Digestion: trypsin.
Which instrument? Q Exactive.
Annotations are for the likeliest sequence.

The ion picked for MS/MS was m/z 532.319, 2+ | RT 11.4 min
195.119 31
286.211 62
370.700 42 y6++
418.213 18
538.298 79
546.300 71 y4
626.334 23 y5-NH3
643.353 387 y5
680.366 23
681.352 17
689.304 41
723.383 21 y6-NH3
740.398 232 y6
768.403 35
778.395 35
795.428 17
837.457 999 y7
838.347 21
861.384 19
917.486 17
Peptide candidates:
- LLPPPKNER [near certain, 99%]
Mods: none
Formula: C48H82N14O13
Calculated monoisotopic mass: 1062.6186 Da
Matched intensity: 81%
Precursor neutral mass: 1062.623 Da
Stretches of unproven order: K6-R9